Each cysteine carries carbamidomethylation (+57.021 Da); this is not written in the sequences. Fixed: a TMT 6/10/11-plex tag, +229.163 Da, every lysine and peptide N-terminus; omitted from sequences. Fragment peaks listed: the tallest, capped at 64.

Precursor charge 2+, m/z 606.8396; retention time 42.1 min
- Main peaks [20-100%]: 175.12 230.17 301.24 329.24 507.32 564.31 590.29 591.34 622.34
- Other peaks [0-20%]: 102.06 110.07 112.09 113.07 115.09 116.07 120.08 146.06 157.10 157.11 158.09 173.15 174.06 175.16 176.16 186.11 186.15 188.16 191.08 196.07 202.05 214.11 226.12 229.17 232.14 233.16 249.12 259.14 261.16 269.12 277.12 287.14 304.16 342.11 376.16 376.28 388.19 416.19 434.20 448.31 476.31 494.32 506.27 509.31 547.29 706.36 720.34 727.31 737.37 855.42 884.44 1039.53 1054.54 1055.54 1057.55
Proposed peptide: VFDQYRR
Assignment confidence: 80%
Observed mass: 1211.665 Da
Annotation: y1 (175.12) | y4 (622.34) | y5 (737.37) | y6 (884.44) | b1 (329.24) | b2 (476.31) | b3 (591.34) | y1-H2O (157.11) | y1-NH3 (158.09) | y5-NH3 (720.34) | a1 (301.24) | a2 (448.31) | Imm-R-NH3 (112.09) | Imm-F (120.08) | tag ion (230.17)

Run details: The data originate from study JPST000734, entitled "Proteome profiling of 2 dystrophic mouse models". The sample was obtained from Mus musculus. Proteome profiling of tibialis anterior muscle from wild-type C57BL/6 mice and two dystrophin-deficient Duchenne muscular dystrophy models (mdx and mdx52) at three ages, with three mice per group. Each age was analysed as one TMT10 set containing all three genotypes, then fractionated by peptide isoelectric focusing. Conditions of this sample: strain: C57BL/6 background; material: tibialis anterior muscle; health: mixed: healthy and Duchenne muscular dystrophy models; multiplexed genotypes: wild type, mdx, mdx52 (3 mice each); fraction: IEF fraction 17. Proteins were proteolysed with trypsin. MS instrument: Q Exactive | fragmentation: HCD.